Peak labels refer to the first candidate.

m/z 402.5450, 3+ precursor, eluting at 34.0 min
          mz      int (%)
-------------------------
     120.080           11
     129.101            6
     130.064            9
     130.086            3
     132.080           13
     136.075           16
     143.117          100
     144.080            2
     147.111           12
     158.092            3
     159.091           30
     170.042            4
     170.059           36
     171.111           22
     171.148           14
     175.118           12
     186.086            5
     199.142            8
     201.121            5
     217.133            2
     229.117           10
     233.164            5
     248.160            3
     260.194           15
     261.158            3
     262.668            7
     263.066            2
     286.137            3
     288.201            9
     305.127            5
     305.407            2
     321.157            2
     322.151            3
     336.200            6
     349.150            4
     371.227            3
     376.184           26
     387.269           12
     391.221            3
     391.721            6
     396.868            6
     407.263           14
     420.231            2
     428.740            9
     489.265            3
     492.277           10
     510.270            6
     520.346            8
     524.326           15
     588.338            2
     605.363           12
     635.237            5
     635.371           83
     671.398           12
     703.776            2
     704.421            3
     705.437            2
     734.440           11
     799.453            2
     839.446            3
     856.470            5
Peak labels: 175.118: y1; 288.201: y2; 387.269: y3; 524.326: y4; 262.668: y4^2+; 671.398: y5; 336.200: y5^2+; 799.453: y6; 856.470: y7; 428.740: y7^2+; 510.270: y8^2+; 158.092: y1-NH3; 391.721: y6-NH3^2+; 839.446: y7-NH3; 420.231: y7-NH3^2+; 322.151: a2; 396.868: p-NH3^3+; 349.150: internal YGQ; 120.080: F immonium; 136.075: Y immonium; 159.091: W immonium
Possible sequences: {"WYGQFHVLR": 0.99}
Theoretical neutral mass: 1204.6142 Da
Matched intensity: 27%
Backbone bonds with an ion: 8 of 8

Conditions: Protease for the digest: trypsin. Instrument = Orbitrap Exploris 480; fragmentation = HCD.